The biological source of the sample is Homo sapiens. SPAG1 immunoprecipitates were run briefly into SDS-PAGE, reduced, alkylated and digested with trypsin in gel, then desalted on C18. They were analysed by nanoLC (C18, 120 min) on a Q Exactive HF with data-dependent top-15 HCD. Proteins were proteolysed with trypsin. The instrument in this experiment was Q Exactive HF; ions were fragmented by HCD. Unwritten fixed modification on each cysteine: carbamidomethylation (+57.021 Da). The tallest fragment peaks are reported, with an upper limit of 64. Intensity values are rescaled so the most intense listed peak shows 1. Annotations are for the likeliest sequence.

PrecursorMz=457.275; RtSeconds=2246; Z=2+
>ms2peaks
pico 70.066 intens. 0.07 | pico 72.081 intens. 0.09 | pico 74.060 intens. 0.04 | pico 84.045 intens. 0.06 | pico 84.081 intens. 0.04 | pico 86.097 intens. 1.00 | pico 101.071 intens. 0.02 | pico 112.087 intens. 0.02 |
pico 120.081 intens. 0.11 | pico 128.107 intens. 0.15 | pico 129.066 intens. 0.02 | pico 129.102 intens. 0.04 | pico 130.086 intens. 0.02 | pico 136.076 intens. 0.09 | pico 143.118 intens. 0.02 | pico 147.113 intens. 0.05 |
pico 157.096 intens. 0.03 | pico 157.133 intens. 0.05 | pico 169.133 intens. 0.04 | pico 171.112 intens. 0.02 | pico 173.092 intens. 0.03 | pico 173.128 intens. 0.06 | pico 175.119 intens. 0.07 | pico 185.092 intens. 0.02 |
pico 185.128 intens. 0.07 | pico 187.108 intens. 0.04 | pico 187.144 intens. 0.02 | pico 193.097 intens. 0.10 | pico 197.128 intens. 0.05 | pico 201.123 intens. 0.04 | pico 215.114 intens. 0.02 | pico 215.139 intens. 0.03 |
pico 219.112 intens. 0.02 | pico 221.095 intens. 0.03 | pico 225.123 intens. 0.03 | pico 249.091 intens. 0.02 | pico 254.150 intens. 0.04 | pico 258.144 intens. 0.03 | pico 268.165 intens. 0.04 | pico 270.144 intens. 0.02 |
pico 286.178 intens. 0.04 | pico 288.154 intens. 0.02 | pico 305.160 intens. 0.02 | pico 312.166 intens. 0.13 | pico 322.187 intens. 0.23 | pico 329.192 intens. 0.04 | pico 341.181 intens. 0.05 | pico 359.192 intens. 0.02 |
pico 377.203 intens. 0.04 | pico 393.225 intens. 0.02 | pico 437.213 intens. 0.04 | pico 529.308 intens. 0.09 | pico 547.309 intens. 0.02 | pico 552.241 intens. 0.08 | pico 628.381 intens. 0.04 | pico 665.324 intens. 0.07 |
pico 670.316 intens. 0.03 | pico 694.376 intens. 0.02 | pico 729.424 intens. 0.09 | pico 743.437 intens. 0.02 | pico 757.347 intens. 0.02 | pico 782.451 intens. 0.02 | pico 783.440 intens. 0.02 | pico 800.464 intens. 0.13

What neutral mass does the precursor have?
A neutral mass of 912.535 Da follows from (m/z − 1.00728) × 2.

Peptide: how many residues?
8 residues.

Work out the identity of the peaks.
147.113: y1 +K, 529.308: y4 +RPE, 729.424: y6 +SL, 800.464: y7 +A, 185.128: b2 +LA, 129.102: y1-H2O, 130.086: y1-NH3, 258.144: y2-H2O, 782.451: y7-H2O, 783.440: y7-NH3, 254.150: b3-H2O, 157.133: a2, 173.128: internal-SL-CO, 201.123: internal-SL, 70.066: Imm-P, 84.045: Imm-E-H2O, 84.081: Imm-K-NH3, 86.097: Imm-L/I, 112.087: Imm-R-NH3

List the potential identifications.
1. LASLRPEK - 95%

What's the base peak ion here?
It is Imm-L/I at m/z 86.097: the immonium ion of leucine or isoleucine.

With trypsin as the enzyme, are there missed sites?
No.

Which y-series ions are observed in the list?
y1, y4, y6 and y7.